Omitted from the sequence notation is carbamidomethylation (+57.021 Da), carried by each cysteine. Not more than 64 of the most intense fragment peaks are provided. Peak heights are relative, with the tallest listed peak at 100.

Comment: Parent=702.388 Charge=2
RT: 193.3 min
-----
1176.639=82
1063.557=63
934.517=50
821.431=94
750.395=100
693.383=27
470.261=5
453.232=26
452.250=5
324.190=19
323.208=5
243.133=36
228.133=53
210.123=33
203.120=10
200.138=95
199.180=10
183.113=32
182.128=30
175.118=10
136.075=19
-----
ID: QVIEIAPLAYMR
Confidence in the match: 99%
Also possible: -
Modifications: none
Chemical formula: C64H106N16O17S
Theoretical neutral mass: 1402.7643 Da
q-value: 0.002
Taxon: Pseudomonas putida
Precursor neutral mass: 1402.761 Da
Peak annotations: 175.12 [y1] | 750.40 [y6] | 821.43 [y7] | 934.52 [y8] | 1063.56 [y9] | 1176.64 [y10] | 228.13 [b2] | 470.26 [b4] | 210.12 [b2-H2O] | 323.21 [b3-H2O] | 324.19 [b3-NH3] | 452.25 [b4-H2O] | 453.23 [b4-NH3] | 200.14 [a2] | 693.38 [p-H2O++] | 243.13 [internal-IE] | 136.08 [imm(Y)]

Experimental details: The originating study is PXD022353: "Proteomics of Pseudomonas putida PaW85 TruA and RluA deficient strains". The sample was sourced from Pseudomonas putida KT2440. Conditions of this sample: strain: PaW85 (KT2440 isogenic); material: whole cells; genotype: rluA deletion; medium: M9 glucose + casamino acids; time: mid-log phase. The proteins had been digested by trypsin. Spectrometer: LTQ Orbitrap XL.